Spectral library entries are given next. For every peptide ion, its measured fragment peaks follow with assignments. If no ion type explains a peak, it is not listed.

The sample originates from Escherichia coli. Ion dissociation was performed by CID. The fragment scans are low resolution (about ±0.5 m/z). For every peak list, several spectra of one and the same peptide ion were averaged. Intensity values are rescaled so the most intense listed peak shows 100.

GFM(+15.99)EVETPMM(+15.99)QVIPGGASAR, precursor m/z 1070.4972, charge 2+
m/z 518.30 I 2 = y6; m/z 580.20 I 3 = b5; m/z 597.40 I 3 = y7-H2O; m/z 615.30 I 100 = y7;
m/z 616.30 I 26 = y7 M+1; m/z 709.20 I 2 = b6; m/z 728.50 I 19 = y8; m/z 729.40 I 7 = y8 M+1;
m/z 792.40 I 5 = b7-H2O; m/z 827.50 I 5 = y9; m/z 828.40 I 2 = y9 M+1; m/z 955.60 I 4 = y10;
m/z 1038.50 I 6 = b9; m/z 1039.30 I 2 = b9 M+1; m/z 1330.50 I 31 = y13; m/z 1331.60 I 20 = y13 M+1;
m/z 1394.50 I 3 = b12-H2O; m/z 1395.40 I 3 = b12-H2O M+1; m/z 1412.50 I 6 = b12; m/z 1431.60 I 18 = y14;
m/z 1432.60 I 12 = y14 M+1; m/z 1507.50 I 15 = b13-H2O; m/z 1508.40 I 12 = b13-H2O M+1; m/z 1525.50 I 50 = b13;
m/z 1526.50 I 39 = b13 M+1; m/z 1560.80 I 7 = y15
Confidence: 85%
Other possibilities: GFM(+15.99)EVETPM(+15.99)MQVIPGGASAR [15%]

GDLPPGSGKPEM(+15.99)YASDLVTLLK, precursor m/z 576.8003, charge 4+
m/z 474.40 I 46 = y4; m/z 475.30 I 12 = y4 M+1; m/z 591.80 I 26 = b12++; m/z 635.50 I 54 = y11++;
m/z 641.70 I 68 = y18+++; m/z 667.70 I 55 = y19-H2O+++; m/z 686.50 I 9 = y6; m/z 711.70 I 100 = y20+++;
m/z 748.40 I 12 = y13++; m/z 801.10 I 37 = b16-H2O++; m/z 810.10 I 67 = b16++; m/z 866.50 I 16 = b17++;
m/z 888.50 I 49 = y8
Confidence: 99%

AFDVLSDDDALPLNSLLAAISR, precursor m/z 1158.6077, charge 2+
m/z 375.30 I 27 = y3; m/z 446.40 I 25 = y4; m/z 845.50 I 13 = b8-H2O; m/z 944.70 I 59 = y9;
m/z 945.60 I 9 = y9 M+1; m/z 978.40 I 17 = b9; m/z 1031.30 I 40 = b10-H2O; m/z 1144.50 I 37 = b11-H2O;
m/z 1267.80 I 100 = y12; m/z 1268.80 I 64 = y12 M+1; m/z 1338.80 I 17 = y13; m/z 1568.70 I 11 = y15;
m/z 1687.00 I 18 = b16; m/z 1770.90 I 32 = y17; m/z 1772.00 I 18 = y17 M+1; m/z 1799.90 I 31 = b17
Confidence: 99%